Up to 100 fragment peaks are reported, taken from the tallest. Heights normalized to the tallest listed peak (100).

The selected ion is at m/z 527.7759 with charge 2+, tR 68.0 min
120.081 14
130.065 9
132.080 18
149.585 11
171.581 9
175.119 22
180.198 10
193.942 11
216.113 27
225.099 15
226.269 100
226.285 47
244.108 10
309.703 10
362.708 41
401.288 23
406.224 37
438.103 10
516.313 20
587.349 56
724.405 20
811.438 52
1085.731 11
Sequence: GWSHADLLR [high, 99%]
Chemical formula: C47H71N15O13; Calculated mass: 1053.5356 Da; Mass error: +1.6 ppm; Backbone bonds with an ion: 6 of 8; Residues the ladder does not order: G1-W2
Identified fragments: 175.12 (y(1)) | 401.29 (y(3)) | 516.31 (y(4)) | 587.35 (y(5)) | 724.41 (y(6)) | 362.71 (y(6)++) | 811.44 (y(7)) | 406.22 (y(7)++) | 244.11 (b(2)) | 216.11 (a(2)) | 225.10 (int SH)

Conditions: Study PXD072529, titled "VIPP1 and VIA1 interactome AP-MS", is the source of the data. The study covers Synechocystis sp. PCC 6803 and Chlamydomonas reinhardtii. Experimental condition: extract: co-immunoprecipitation eluate, in-gel trypsin digest. The protease used was trypsin. How were the ions fragmented? By HCD.